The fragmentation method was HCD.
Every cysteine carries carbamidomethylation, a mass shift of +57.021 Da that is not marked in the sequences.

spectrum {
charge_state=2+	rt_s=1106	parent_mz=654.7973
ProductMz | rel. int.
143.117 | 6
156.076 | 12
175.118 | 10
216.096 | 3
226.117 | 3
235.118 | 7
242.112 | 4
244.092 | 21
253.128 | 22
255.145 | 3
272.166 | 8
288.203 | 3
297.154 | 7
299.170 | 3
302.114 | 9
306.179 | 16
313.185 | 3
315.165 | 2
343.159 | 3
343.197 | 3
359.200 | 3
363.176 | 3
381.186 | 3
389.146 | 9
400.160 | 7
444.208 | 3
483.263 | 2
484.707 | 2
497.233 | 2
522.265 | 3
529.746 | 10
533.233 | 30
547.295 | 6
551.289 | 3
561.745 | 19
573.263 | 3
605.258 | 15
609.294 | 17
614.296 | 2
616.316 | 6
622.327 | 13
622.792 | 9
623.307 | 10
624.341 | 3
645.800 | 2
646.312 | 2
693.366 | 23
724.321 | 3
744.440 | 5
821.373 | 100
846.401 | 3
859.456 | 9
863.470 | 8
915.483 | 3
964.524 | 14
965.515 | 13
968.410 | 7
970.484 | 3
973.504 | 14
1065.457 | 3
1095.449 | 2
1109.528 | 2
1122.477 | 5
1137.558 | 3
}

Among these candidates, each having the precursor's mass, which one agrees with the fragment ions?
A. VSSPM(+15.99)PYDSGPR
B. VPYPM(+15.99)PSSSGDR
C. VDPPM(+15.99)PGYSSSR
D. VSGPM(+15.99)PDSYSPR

Choice D (VSGPM(+15.99)PDSYSPR). Count of matched b and y ions: 4 for A, 2 for B, 2 for C and 13 for D.

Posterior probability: 99%
Peak identities: 175.118 y1, 272.166 y2, 359.200 y3, 522.265 y4, 609.294 y5, 724.321 y6, 821.373 y7, 968.410 y8, 484.707 y8^2, 1065.457 y9, 533.233 y9^2, 1122.477 y10, 561.745 y10^2, 605.258 y11^2, 255.145 y2-NH3, 529.746 y10-CH4SO^2, 573.263 y11-CH4SO^2, 226.117 b3-H2O, 622.792 parent-CH4SO^2, 242.112 int. SGP, 302.114 int. GPM(+15.99), 389.146 int. SGPM(+15.99)